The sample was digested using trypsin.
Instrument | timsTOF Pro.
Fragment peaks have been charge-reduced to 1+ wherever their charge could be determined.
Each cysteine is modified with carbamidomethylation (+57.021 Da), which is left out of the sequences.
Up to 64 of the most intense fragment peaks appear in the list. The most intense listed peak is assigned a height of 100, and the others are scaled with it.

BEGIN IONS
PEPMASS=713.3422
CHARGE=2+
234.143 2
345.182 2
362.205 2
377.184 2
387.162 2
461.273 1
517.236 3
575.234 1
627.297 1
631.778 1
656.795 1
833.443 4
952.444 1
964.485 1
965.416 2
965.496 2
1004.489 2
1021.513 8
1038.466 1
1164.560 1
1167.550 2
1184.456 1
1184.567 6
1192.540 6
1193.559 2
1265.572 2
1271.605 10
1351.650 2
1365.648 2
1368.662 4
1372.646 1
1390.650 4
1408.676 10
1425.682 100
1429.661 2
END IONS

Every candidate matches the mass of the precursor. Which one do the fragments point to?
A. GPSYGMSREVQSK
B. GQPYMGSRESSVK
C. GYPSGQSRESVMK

Choice A, GPSYGMSREVQSK. Matched b and y ions per candidate: 11 for A, 1 for B and 3 for C.

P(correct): 99%
Labelled peaks: 234.143 (y2) | 362.205 (y3) | 461.273 (y4) | 833.443 (y7) | 964.485 (y8) | 1021.513 (y9) | 1184.567 (y10) | 1271.605 (y11) | 1368.662 (y12) | 965.416 (b9) | 1192.540 (b11) | 345.182 (y3-NH3) | 1004.489 (y9-NH3) | 1167.550 (y10-NH3) | 627.297 (y11-H2O++) | 1351.650 (y12-NH3) | 387.162 (b4-H2O) | 575.234 (b6-H2O) | 631.778 (b12-NH3++) | 1425.682 (parent)